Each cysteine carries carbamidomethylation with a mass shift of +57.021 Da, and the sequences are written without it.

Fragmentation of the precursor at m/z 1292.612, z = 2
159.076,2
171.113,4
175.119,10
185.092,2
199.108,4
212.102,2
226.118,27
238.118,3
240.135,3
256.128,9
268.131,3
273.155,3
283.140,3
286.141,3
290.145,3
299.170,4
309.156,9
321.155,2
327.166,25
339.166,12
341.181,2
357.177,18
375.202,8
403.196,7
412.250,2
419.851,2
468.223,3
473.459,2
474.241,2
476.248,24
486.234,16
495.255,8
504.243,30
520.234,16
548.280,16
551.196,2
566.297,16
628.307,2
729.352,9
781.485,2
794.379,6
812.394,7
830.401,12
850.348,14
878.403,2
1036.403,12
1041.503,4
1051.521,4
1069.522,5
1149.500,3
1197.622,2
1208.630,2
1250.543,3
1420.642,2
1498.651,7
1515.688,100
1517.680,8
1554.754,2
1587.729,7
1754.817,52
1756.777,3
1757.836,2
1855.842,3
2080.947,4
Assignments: 159.076 = int SA | 171.113 = a(2) | 175.119 = y(1) | 185.092 = int PS | 199.108 = b(2) | 226.118 = int PQ | 238.118 = int PSA-18 | 240.135 = int PAA | 256.128 = int PSA | 268.131 = b(3)-18 | 286.141 = b(3) | 290.145 = y(2) | 309.156 = int PQT-18 | 327.166 = int PQT | 339.166 = b(4)-18 | 341.181 = int TPAA | 357.177 = b(4) | 403.196 = int PSAF | 476.248 = a(5) | 486.234 = b(5)-18 | 495.255 = int PQTPA | 504.243 = b(5) | 520.234 = y(4) | 628.307 = int PSAFPQ | 729.352 = b(7) | 812.394 = b(8)-18 | 830.401 = b(8) | 850.348 = y(8) | 1036.403 = y(10) | 1051.521 = b(11)-18 | 1069.522 = b(11) | 1149.500 = y(11) | 1250.543 = y(12) | 1498.651 = y(15)-17 | 1515.688 = y(15) | 1754.817 = y(18) | 1855.842 = y(19) | 2080.947 = y(21)
Putative peptide: TPSAFPQTPAAPPATLGEGSADTEDR
Confidence: 99%
Also possible: none found
Chemical formula: C110H170N30O42 | Intensity explained: 81% | Backbone bonds with an ion: 14 of 25 | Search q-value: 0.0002 | Source protein: Histone-lysine N-methyltransferase EHMT1 (EHMT1, Q9H9B1) | Species: Homo sapiens | Measured neutral mass: 2583.209 Da

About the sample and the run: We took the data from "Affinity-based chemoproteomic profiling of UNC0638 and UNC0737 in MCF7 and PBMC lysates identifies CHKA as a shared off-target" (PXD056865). This one is from Homo sapiens. Affinity-based chemoproteomics was used to find protein targets of the G9a/GLP inhibitor UNC0638 and its inactive control UNC0737. A biotinylated UNC0638 analogue on streptavidin beads enriched binders from MCF7 or PBMC lysates pre-incubated with DMSO, UNC0638 or UNC0737 as competitors. Sample details: strain: MCF7; material: whole cell lysate; extract: affinity pull-down on immobilised UNC0965 (biotinylated UNC0638). The peptides come from proteins digested with trypsin. The instrument used was Q Exactive. The software merged each recognised isotope cluster into one peak at charge 1.